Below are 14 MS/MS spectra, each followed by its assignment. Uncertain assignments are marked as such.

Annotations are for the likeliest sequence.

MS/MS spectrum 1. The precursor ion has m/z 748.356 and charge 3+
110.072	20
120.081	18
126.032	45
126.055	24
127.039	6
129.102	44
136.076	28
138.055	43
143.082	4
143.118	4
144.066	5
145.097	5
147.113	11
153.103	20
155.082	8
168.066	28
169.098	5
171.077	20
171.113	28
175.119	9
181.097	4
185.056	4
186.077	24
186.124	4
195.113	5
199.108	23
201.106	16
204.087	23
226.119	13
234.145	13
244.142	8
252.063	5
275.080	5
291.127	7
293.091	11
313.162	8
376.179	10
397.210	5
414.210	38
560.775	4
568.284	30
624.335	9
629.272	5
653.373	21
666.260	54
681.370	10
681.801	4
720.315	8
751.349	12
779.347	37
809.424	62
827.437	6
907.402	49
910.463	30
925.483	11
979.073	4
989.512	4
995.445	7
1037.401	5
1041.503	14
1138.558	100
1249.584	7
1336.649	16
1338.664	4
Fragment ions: 147.113 y1; 234.145 y2; 397.210 y3; 199.108 y3²⁺; 624.335 y5; 809.424 y7; 910.463 y8; 1041.503 y9; 1138.558 y10; 1336.649 y12; 244.142 b2; 666.260 b6; 779.347 b7; 907.402 b8; 129.102 y1-H2O; 560.775 y10-H2O²⁺; 313.162 b3-H2O; 414.210 b4-H3PO4; 568.284 b6-H3PO4; 681.370 b7-H3PO4; 751.349 a7; 143.118 internal GI-CO; 155.082 internal PG; 171.113 internal GI; 226.119 internal QP; 629.272 internal PMTNAN; 136.076 immonium Y
Possible peptides:
  RSST[Phospho]PGIQPTPMTNANLYSK (prob. 0.50)
  RSS[Phospho]TPGIQPTPMTNANLYSK (prob. 0.40)
  RS[Phospho]STPGIQPTPMTNANLYSK (prob. 0.05)

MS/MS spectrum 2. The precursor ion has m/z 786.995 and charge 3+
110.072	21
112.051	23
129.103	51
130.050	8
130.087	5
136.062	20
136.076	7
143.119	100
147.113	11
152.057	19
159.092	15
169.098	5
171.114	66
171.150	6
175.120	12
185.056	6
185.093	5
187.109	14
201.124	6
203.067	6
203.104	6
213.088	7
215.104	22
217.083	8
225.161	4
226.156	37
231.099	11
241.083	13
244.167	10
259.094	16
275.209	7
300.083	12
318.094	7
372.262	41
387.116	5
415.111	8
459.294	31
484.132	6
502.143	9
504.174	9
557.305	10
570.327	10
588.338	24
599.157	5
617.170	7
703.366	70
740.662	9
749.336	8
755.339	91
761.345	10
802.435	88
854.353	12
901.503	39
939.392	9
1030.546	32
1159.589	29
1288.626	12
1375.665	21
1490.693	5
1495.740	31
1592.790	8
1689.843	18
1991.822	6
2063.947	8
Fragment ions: 147.113 y1; 275.209 y2; 372.262 y3; 459.294 y4; 588.338 y5; 703.366 y6; 802.435 y7; 901.503 y8; 1030.546 y9; 1159.589 y10; 1288.626 y11; 1375.665 y12; 1490.693 y13; 171.114 b2; 129.103 y1-H2O; 130.087 y1-NH3; 570.327 y5-H2O; 1991.822 y18-H3PO4; 143.119 a2; 185.056 internal DS-H2O; 185.093 internal SP; 187.109 internal VD-CO; 203.067 internal DS; 215.104 internal VD; 217.083 internal SE; 226.156 internal PK; 231.099 internal EE-CO; 241.083 internal EE-H2O; 259.094 internal EE; 300.083 internal DSD-H2O; 318.094 internal DSD
Possible peptides:
  AVVDS[Phospho]DSDDSEEEVVDESPKK (prob. 0.65)
  AVVDSDS[Phospho]DDSEEEVVDESPKK (prob. 0.30)

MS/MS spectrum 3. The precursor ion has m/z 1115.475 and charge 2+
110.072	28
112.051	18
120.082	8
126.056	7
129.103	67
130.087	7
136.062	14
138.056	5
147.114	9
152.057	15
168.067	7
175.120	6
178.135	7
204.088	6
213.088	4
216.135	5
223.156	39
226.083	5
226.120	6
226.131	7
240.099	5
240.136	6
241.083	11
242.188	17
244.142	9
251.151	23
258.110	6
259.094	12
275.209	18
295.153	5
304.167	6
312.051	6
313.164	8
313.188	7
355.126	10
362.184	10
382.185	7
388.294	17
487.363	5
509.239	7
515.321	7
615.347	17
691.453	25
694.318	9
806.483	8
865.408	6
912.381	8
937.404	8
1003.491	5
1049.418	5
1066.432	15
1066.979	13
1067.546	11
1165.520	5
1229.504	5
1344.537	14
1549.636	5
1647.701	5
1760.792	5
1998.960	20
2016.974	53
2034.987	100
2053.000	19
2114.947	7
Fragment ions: 147.114 y1; 275.209 y2; 388.294 y3; 487.363 y4; 691.453 y6; 244.142 b2; 129.103 y1-H2O; 130.087 y1-NH3; 226.131 b2-H2O; 313.164 b3-H3PO4; 120.082 immonium F
Possible peptides:
  RSS[Phospho]S[Phospho]SENAETSENGFVLKK (prob. 0.20)
  RSS[Phospho]SS[Phospho]ENAETSENGFVLKK (prob. 0.20)
  RS[Phospho]SS[Phospho]SENAETSENGFVLKK (prob. 0.10)
  RS[Phospho]SSS[Phospho]ENAETSENGFVLKK (prob. 0.05)

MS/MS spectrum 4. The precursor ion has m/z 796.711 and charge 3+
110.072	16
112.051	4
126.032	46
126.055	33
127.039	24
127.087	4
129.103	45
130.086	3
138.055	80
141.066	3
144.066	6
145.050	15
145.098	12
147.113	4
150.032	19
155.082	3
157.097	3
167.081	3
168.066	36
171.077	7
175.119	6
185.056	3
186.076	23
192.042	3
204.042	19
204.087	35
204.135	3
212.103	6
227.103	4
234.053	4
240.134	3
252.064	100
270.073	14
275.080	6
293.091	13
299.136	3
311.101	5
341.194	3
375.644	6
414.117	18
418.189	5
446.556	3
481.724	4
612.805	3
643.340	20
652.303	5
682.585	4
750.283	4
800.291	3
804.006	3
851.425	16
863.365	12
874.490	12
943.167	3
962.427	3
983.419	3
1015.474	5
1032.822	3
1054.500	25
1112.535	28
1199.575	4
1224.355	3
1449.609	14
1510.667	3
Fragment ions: 147.113 y1; 643.340 y6; 1015.474 y10; 1112.535 y11; 1199.575 y12; 750.283 b6; 375.644 b6²⁺; 863.365 b7; 962.427 b8; 481.724 b8²⁺; 129.103 y1-H2O; 130.086 y1-NH3; 652.303 b6-H3PO4; 110.072 immonium H
Possible peptides:
  KTSS[Phospho]EHIVLNSPGNSNPNSPTK (prob. 0.35)
  KTS[Phospho]SEHIVLNSPGNSNPNSPTK (prob. 0.30)
  KT[Phospho]SSEHIVLNSPGNSNPNSPTK (prob. 0.25)

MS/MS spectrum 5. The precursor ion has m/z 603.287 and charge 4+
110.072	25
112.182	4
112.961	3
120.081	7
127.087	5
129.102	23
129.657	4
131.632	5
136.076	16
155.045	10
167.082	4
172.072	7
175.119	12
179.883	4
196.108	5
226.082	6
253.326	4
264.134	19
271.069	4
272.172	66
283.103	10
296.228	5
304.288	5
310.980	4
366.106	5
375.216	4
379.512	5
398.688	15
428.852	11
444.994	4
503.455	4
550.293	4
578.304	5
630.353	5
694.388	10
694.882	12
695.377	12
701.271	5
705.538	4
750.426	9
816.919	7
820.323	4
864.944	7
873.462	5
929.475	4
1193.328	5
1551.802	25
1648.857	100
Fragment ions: 175.119 y1; 272.172 y2; 630.353 y10²⁺; 1551.802 y12; 1648.857 y13; 550.293 y13³⁺; 873.462 y14²⁺; 172.072 b2; 750.426 y6-NH3; 864.944 y14-NH3²⁺; 155.045 b2-NH3; 283.103 b3-NH3; 366.106 internal PTS[Phospho]; 110.072 immonium H; 136.076 immonium Y
Possible peptides:
  GNQPTS[Phospho]PPYENQLHPLREPR (prob. 0.75)
  GNQPT[Phospho]SPPYENQLHPLREPR (prob. 0.15)

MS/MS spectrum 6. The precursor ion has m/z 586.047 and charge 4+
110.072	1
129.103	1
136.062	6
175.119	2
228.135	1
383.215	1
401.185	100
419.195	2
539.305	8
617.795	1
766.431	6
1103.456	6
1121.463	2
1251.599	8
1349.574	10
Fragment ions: 175.119 y1; 383.215 y3; 539.305 y5; 766.431 y7; 1121.463 b9; 1349.574 b11; 1103.456 b9-H2O; 1251.599 b11-H3PO4; 228.135 internal GVA; 110.072 immonium H
Possible peptides:
  DRTHS[Phospho]ITETLDLLNLGVAHR (prob. 0.40)
  DRT[Phospho]HSITETLDLLNLGVAHR (prob. 0.20)
  DRTHSIT[Phospho]ETLDLLNLGVAHR (prob. 0.20)
  DRTHSITET[Phospho]LDLLNLGVAHR (prob. 0.05)

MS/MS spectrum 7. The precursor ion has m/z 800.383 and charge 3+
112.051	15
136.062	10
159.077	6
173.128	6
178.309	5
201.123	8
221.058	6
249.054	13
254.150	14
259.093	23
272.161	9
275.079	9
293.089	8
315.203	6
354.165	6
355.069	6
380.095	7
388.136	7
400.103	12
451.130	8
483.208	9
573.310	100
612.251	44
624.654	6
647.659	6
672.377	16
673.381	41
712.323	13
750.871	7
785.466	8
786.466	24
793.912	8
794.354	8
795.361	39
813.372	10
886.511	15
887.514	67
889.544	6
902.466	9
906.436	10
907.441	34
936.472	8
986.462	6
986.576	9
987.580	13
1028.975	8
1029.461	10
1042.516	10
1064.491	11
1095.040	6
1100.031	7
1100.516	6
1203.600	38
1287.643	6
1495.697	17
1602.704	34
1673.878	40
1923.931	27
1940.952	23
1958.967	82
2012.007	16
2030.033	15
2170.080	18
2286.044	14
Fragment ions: 1287.643 y10; 793.912 y13²⁺; 1673.878 y14; 1028.975 y17²⁺; 1064.491 y18²⁺; 2286.044 y20; 201.123 b2; 272.161 b3; 936.472 y16-H3PO4²⁺; 1958.967 y17-H3PO4; 254.150 b3-H2O; 173.128 a2
Possible peptides:
  ISAASS[Phospho]ESSLVEDLEKEIQQR (prob. 0.60)
  ISAASSES[Phospho]SLVEDLEKEIQQR (prob. 0.15)
  ISAASSESS[Phospho]LVEDLEKEIQQR (prob. 0.05)

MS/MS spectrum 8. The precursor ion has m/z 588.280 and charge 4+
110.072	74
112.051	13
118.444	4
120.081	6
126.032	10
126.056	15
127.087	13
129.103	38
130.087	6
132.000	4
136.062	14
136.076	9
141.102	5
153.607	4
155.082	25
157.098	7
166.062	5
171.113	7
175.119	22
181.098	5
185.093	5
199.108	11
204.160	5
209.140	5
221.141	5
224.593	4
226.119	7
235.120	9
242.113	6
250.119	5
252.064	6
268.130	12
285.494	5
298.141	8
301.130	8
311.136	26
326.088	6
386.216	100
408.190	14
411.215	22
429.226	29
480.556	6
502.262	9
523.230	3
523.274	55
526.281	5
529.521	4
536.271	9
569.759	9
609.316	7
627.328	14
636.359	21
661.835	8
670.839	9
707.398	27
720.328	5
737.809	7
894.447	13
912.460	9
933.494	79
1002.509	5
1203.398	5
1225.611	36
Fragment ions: 175.119 y1; 386.216 y3; 523.274 y4; 636.359 y5; 707.398 y6; 933.494 y8; 429.226 b3; 526.281 b4; 627.328 b5; 912.460 b8; 1002.509 y9-H3PO4; 670.839 y13-H3PO4²⁺; 411.215 b3-H2O; 609.316 b5-H2O; 894.447 b8-H2O; 127.087 internal PG-CO; 155.082 internal PG; 157.098 internal SP-CO; 171.113 internal PT-CO; 181.098 internal PT-H2O; 185.093 internal SP; 199.108 internal PT; 235.120 internal HP; 242.113 internal PGS; 298.141 internal PEA; 301.130 internal YH; 110.072 immonium H; 136.076 immonium Y
Possible peptides:
  KYHPTPTSPPGSS[Phospho]PEAIHPNR (prob. 0.85)
  KYHPTPTSPPGS[Phospho]SPEAIHPNR (prob. 0.10)

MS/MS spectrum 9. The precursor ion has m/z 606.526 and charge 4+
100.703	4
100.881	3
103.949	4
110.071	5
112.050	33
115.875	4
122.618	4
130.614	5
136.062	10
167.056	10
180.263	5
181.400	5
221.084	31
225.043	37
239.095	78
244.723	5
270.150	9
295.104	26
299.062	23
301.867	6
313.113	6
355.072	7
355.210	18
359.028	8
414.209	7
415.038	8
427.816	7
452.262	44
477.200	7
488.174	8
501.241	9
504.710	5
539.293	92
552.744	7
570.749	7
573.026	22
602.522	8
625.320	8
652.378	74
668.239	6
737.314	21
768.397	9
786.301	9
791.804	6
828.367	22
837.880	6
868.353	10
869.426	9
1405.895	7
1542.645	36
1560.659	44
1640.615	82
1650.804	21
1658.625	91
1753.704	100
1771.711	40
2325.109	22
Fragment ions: 355.210 y3; 452.262 y4; 539.293 y5; 270.150 y5²⁺; 652.378 y6; 768.397 y15²⁺; 1650.804 y16; 869.426 y17²⁺; 488.174 b9²⁺; 786.301 b15²⁺; 1658.625 b16; 1771.711 b17; 414.209 b4-H3PO4; 501.241 b5-H3PO4; 668.239 b6-H2O; 737.314 b15-H3PO4²⁺; 1560.659 b16-H3PO4; 1640.615 b16-H2O; 1753.704 b17-H2O; 110.071 immonium H
Possible peptides:
  RTS[Phospho]SSSSDSSLHSGDSLLSPHAK (prob. 0.30)
  RTSS[Phospho]SSSDSSLHSGDSLLSPHAK (prob. 0.30)
  RT[Phospho]SSSSSDSSLHSGDSLLSPHAK (prob. 0.20)
  RTSSS[Phospho]SSDSSLHSGDSLLSPHAK (prob. 0.10)

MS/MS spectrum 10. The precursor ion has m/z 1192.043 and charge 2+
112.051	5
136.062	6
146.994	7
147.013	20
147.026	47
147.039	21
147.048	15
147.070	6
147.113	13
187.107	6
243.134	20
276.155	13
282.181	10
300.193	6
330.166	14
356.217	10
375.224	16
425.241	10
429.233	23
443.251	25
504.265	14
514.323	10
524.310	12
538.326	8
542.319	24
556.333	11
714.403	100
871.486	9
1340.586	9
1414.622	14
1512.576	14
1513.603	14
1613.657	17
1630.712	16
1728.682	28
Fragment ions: 147.113 y1; 276.155 y2; 375.224 y3; 504.265 y4; 714.403 y6; 1613.657 y14; 1728.682 y15; 187.107 b2; 300.193 b3; 429.233 b4; 542.319 b5; 871.486 b8; 1414.622 y13-H3PO4; 1630.712 y15-H3PO4; 282.181 b3-H2O; 524.310 b5-H2O; 514.323 a5; 243.134 internal LE; 330.166 internal SLE; 356.217 internal LEL; 443.251 internal SLEL
Possible peptides:
  VSLELLDTGDTNS[Phospho]EDPLEVEK (prob. 0.70)
  VSLELLDTGDT[Phospho]NSEDPLEVEK (prob. 0.25)

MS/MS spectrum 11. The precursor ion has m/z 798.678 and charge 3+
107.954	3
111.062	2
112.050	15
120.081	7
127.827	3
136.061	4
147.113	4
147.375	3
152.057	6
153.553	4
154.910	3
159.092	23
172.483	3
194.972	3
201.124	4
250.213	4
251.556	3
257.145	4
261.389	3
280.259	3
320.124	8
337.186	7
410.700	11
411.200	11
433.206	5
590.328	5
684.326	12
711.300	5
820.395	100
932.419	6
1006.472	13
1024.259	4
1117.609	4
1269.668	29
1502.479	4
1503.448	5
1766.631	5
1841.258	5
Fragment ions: 820.395 y7; 410.700 y7²⁺; 1006.472 y8; 932.419 y16²⁺; 320.124 b3-H3PO4; 433.206 b4-H3PO4; 201.124 internal SL; 411.200 internal PGQQ; 120.081 immonium F; 159.092 immonium W
Possible peptides:
  S[Phospho]YSLPGQQGNEFWPENFASR (prob. 0.30)
  SYS[Phospho]LPGQQGNEFWPENFASR (prob. 0.30)

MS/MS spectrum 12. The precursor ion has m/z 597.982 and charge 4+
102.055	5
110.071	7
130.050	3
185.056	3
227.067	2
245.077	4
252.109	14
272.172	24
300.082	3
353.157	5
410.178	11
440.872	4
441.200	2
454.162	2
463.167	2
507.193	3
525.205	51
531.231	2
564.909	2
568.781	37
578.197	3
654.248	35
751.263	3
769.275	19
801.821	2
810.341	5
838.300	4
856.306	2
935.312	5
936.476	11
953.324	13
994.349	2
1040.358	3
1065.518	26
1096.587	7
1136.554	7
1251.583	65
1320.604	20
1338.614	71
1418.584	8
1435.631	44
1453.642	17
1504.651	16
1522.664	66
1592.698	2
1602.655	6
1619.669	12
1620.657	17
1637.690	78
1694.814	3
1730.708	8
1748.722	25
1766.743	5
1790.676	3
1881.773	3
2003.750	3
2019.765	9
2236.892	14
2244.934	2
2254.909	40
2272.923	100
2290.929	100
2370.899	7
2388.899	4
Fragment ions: 272.172 y2; 936.476 y7; 1065.518 y8; 1136.554 y9; 568.781 y9²⁺; 1251.583 y10; 1418.584 y11; 252.109 b2; 353.157 b3; 410.178 b4; 525.205 b5; 654.248 b6; 769.275 b7; 856.306 b8; 1320.604 y11-H3PO4; 1435.631 y12-H3PO4; 1522.664 y13-H3PO4; 801.821 y13-H2O²⁺; 1637.690 y14-H3PO4; 1766.743 y15-H3PO4; 1881.773 y16-H3PO4; 507.193 b5-H2O; 751.263 b7-H2O; 838.300 b8-H2O; 953.324 b9-H2O; 1040.358 b10-H3PO4; 578.197 b11-H3PO4²⁺; 2019.765 b18-H3PO4; 2388.899 prec; 227.067 internal DE-H2O; 245.077 internal DE; 102.055 immonium E; 110.071 immonium H
Possible peptides:
  HNTGDEDSDS[Phospho]DAEQNRHEPR (prob. 0.85)
  HNTGDEDS[Phospho]DSDAEQNRHEPR (prob. 0.10)

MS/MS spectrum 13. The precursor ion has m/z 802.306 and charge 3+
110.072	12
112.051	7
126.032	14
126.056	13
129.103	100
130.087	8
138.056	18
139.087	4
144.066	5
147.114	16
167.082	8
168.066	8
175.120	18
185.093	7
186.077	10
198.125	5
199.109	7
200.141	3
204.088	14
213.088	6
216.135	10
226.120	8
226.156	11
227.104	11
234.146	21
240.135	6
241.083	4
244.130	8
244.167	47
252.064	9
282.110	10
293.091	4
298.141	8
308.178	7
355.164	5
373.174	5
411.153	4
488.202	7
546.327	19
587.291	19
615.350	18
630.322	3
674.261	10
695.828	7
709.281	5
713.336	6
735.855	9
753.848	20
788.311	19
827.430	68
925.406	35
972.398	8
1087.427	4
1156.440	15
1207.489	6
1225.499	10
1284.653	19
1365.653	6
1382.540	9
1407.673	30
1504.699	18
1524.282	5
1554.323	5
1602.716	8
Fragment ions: 147.114 y1; 234.146 y2; 546.327 y5; 925.406 y8; 244.130 b2; 373.174 b3; 488.202 b4; 674.261 b6; 788.311 b8; 972.398 b10; 1087.427 b11; 129.103 y1-H2O; 130.087 y1-NH3; 615.350 y6-H3PO4; 308.178 y6-H3PO4²⁺; 827.430 y8-H3PO4; 226.120 b2-H2O; 227.104 b2-NH3; 355.164 b3-H2O; 1156.440 b12-H3PO4; 1382.540 b14-H3PO4; 216.135 a2
Possible peptides:
  KDEDGEGGPSDS[Phospho]PEPDS[Phospho]PSKSK (prob. 0.95)

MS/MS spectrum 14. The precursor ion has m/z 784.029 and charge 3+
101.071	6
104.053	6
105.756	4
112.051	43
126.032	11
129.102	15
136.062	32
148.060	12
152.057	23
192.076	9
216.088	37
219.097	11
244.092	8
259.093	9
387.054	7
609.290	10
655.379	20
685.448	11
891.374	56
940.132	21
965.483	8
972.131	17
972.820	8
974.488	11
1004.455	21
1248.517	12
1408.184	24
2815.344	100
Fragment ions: 891.374 y8; 1004.455 y9; 1248.517 y11; 655.379 b6; 974.488 b9; 609.290 b11²⁺; 129.102 y1-H2O; 101.071 immonium Q; 104.053 immonium M
Possible peptides:
  KLDGQISTMQDELDDAENEAK (prob. 0.90)

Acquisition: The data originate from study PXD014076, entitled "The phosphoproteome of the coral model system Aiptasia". The sample was taken from Exaiptasia diaphana. Digestion enzyme: trypsin. Fragment peaks have been charge-reduced to 1+ wherever their charge could be determined.